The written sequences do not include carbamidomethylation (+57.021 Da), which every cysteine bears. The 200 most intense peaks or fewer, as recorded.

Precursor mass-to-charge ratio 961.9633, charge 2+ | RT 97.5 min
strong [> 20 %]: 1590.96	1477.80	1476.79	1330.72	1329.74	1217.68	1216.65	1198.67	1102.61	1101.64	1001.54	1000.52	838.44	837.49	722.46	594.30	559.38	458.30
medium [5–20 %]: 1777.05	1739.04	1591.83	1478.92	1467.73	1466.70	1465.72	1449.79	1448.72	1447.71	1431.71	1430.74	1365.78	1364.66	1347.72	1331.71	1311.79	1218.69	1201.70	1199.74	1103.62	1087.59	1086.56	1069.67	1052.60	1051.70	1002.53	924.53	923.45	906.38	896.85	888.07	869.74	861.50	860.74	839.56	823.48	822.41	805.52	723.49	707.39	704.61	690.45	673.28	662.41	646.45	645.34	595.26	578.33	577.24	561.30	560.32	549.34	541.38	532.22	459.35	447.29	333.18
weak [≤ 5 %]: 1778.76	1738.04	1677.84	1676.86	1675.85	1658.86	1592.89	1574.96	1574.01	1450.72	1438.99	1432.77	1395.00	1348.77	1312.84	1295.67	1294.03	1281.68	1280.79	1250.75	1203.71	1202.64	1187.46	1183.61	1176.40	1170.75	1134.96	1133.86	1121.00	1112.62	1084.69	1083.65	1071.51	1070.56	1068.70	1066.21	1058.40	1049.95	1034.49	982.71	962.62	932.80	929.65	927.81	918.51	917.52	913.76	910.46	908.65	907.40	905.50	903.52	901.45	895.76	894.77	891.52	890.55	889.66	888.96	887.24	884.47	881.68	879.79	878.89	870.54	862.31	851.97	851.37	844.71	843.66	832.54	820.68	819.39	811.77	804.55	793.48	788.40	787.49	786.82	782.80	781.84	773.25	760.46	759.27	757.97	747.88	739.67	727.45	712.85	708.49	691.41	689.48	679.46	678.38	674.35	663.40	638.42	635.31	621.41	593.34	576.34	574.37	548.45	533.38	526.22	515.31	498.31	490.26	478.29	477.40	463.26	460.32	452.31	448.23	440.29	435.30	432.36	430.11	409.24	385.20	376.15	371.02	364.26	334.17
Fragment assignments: y4 = 458.30; y5 +T = 559.38; y6 +Y = 722.46; y7 +D = 837.49; y8 +Y = 1000.52; y9 +T = 1101.64; y10 +D = 1216.65; y11 +L = 1329.74; y12 +F = 1476.79; y13 +N = 1590.96; y14^2 +F = 869.74; b3 +NAF = 333.18; b4 +N = 447.29; b5 +F = 594.30; b6 +L = 707.39; b7 +D = 822.41; b8 +T = 923.45; b9 +Y = 1086.56; b11 +DY = 1364.66; b12 +T = 1465.72; b14 +PI = 1675.85; y5-18 = 541.38; y10-18 = 1198.67; y11-18 = 1311.79; b5-18 = 576.34; b5-17 = 577.24; b6-18 = 689.48; b6-17 = 690.45; b8-18 = 905.50; b8-17 = 906.38; b10-18 = 1183.61; b12-18 = 1447.71; b12-17 = 1448.72; a6 = 679.46; y4+i = 459.35; y5+i = 560.32; b5-17+i = 578.33; b5+i = 595.26; b6-17+i = 691.41; b6+i = 708.49; y6+i = 723.49; b7+i = 823.48; y7+i = 838.44; b8-17+i = 907.40; y8+i = 1001.54; b9+i = 1087.59; y9+i = 1102.61; y10-18+i = 1199.74; y10+i = 1217.68; y11-18+i = 1312.84; y11+i = 1330.72; b11+i = 1365.78; b12-17+i = 1449.79; b12+i = 1466.70; y12+i = 1477.80; y13+i = 1591.83; b14+i = 1676.86
Candidates:
#1 NAFNFLDTYDYTPITK (almost certain, 99%)
Modifications: none; Precursor mass error: +1.2 ppm; Share of listed intensity explained: 65%; Backbone bonds with an ion: 12 of 15; Protein's organism: Mesomycoplasma hyopneumoniae; Measured neutral mass: 1921.912 Da; Residues whose order the peaks leave open: N1-A2, P13-I14, T15-K16

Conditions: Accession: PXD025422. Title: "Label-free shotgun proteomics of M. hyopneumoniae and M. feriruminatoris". Organisms in this study: Mesomycoplasma hyopneumoniae 232 and Mycoplasma feriruminatoris. Sample conditions: strain: 232; material: cells; medium: Hayflick medium without glucose with 0.5% sodium pyruvate; time: 48 h growth. Peptides were generated by digestion with trypsin. Acquired on LTQ Orbitrap Velos with CID. Fragment masses are of low resolution, good to about 0.5 m/z.